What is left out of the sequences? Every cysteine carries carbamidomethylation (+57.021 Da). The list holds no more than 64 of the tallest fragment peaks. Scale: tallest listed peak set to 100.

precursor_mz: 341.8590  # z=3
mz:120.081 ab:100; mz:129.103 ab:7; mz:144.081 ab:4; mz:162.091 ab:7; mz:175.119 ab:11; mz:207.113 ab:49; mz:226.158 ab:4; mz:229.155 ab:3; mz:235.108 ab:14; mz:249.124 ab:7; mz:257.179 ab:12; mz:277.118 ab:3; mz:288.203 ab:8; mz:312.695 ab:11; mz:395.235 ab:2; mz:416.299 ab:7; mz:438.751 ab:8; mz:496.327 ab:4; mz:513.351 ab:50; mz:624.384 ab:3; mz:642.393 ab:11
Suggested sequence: FSFEPKIR
Confidence: 99%
PTMs: none
Theoretical neutral mass: 1022.5549 Da
Precursor error: +0.2 ppm
Intensity explained: 92%
Cleavages seen: 7 of 7
Measured neutral mass: 1022.555 Da
Order not shown by the fragments: none
Labelled peaks: 120.081 is imm. F; 175.119 is y1; 207.113 is a2; 235.108 is b2; 249.124 is internal FE-CO; 257.179 is y4 2+; 277.118 is internal FE; 288.203 is y2; 312.695 is y5-H2O 2+; 395.235 is y6 2+; 416.299 is y3; 438.751 is y7 2+; 496.327 is y4-NH3; 513.351 is y4; 624.384 is y5-H2O; 642.393 is y5

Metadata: Derived from Homo sapiens. Peptides were generated by digestion with trypsin. Ions fragmented via HCD.